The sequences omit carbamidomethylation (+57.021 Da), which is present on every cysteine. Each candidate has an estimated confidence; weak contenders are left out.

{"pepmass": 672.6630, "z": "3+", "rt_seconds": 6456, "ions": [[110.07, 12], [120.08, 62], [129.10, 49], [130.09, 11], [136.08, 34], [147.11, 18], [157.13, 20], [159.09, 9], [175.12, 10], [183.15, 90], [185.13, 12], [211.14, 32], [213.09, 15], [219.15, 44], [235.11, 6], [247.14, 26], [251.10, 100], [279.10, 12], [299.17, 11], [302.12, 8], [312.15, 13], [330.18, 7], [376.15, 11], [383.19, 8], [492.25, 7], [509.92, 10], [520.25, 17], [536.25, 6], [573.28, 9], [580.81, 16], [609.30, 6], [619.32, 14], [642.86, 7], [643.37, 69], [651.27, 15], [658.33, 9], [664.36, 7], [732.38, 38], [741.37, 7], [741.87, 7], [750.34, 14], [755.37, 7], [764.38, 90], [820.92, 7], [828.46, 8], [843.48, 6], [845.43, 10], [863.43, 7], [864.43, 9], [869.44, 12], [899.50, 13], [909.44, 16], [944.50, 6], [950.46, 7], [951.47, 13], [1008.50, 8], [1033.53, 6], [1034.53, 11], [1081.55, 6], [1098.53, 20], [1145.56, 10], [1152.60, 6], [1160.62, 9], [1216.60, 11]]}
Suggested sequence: DYPLPDVAHVTM(+15.99)LSAS(+27.99)QK - 35%; else DYPLPDVAHVTM(+15.99)LS(+27.99)ASQK - 30%; else DYPLPDVAHVT(+27.99)M(+15.99)LSASQK - 20%
Too few site-determining ions to place the modification firmly.
Protein: Cytochrome c oxidase subunit 4 isoform 1, mitochondrial (Cox4i1, P19783); Residues: 43-60; Species: Mus musculus; Measured neutral mass: 2014.967 Da
Identified fragments under the best match:
ion	m/z
a2	251.10
y14^2	764.38
y1-18	129.10
y14-64^2	732.38
imm. Y	136.08
y1	147.11
internal PDVAH	520.25
y8	909.44
internal PDVAHV	619.32
internal PDV	312.15
imm. H	110.07
b2	279.10
y16^2	869.44
b3	376.15
y1-17	130.09
y11	1216.60
y8-64	845.43
y10	1145.56
y12^2	658.33
y10^2	573.28
parent^2	1008.50
internal PDVA	383.19
y14-18^2	755.37
y15^2	820.92
y9-64	944.50
y11-64	1152.60

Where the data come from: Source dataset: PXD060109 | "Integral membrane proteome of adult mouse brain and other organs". Sampled organism(s): Mus musculus. Sample conditions: genotype: wild type; material: heart; extract: integral membrane fraction (carbonate-extracted); time: adult. The digesting enzyme was trypsin.